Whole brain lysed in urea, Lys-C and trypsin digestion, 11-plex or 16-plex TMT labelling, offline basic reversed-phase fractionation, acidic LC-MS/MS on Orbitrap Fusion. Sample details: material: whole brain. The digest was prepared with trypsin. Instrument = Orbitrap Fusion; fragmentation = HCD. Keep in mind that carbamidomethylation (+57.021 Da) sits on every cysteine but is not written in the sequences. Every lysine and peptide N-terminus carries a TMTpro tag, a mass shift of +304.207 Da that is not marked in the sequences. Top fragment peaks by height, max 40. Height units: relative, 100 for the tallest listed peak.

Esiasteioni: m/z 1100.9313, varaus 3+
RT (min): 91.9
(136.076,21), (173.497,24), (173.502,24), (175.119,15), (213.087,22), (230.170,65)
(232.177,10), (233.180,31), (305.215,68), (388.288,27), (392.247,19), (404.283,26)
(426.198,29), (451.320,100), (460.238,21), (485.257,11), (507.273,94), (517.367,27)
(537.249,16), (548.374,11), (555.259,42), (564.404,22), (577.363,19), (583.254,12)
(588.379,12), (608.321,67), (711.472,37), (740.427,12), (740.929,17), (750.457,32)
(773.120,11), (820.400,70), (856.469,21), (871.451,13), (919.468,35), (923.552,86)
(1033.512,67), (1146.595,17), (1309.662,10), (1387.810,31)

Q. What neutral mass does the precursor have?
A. 3299.772 Da, where the mass equals 3 times (m/z − 1.00728).

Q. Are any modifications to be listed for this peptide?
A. None to report.

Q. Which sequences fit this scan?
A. SDTPDVNIYYTLDGSKPDFLK, 99%

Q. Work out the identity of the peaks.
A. y1 at 451.320 | y2 at 564.404 | y3 at 711.472 | y5 at 923.552 | y8^2+ at 750.457 | b1 at 392.247 | b2 at 507.273 | b3 at 608.321 | b5 at 820.400 | b6 at 919.468 | b7 at 1033.512 | b8 at 1146.595 | b9 at 1309.662 | int. PD at 213.087 | int. PDVN at 426.198 | int. GSK at 577.363 | immonium Y at 136.076 | tag ion at 305.215

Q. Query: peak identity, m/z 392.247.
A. The identity of the m/z 392.247 peak is b1: the first residue (S), charge 1+.